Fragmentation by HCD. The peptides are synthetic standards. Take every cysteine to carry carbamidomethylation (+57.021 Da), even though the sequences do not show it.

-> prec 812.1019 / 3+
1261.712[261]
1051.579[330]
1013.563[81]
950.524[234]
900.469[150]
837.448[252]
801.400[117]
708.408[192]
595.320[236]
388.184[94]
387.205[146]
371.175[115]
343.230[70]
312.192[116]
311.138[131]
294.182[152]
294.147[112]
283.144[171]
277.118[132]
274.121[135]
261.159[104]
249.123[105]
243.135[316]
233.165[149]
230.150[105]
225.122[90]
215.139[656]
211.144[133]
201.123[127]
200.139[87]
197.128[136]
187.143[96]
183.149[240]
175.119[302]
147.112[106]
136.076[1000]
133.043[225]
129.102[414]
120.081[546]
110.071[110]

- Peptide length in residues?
  Length: 21 residues.

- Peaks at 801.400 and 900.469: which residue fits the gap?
  The interval measures 99.069 and matches valine (V), residue mass 99.068.

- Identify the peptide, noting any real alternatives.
  IEAKTEEVICPLTLELSVYAR (99%)

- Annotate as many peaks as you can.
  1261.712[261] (y11)
1051.579[330] (y9)
1013.563[81] (none)
950.524[234] (y8)
900.469[150] (b8)
837.448[252] (y7)
801.400[117] (b7)
708.408[192] (y6)
595.320[236] (y5)
388.184[94] (none)
387.205[146] (none)
371.175[115] (int(ICP))
343.230[70] (none)
312.192[116] (int(PLT))
311.138[131] (none)
294.182[152] (int(PLT-H2O))
294.147[112] (none)
283.144[171] (none)
277.118[132] (none)
274.121[135] (int(IC))
261.159[104] (none)
249.123[105] (none)
243.135[316] (b2)
233.165[149] (none)
230.150[105] (int(KT))
225.122[90] (b2-H2O)
215.139[656] (a2)
211.144[133] (int(PL))
201.123[127] (int(LS))
200.139[87] (int(AK))
197.128[136] (none)
187.143[96] (none)
183.149[240] (int(PL-CO))
175.119[302] (y1)
147.112[106] (none)
136.076[1000] (immonium Y)
133.043[225] (immonium C(cam))
129.102[414] (none)
120.081[546] (none)
110.071[110] (none)

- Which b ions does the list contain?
  b2, b7 and b8.

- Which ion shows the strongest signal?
  Peak at m/z 136.076, assigned immonium Y: the immonium ion of tyrosine.

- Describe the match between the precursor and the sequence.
  Computed m/z 812.1014, giving +0.6 ppm error.

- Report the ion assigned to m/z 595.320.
  The identity of the m/z 595.320 peak is y5: the last 5 residues (SVYAR), charge 1+.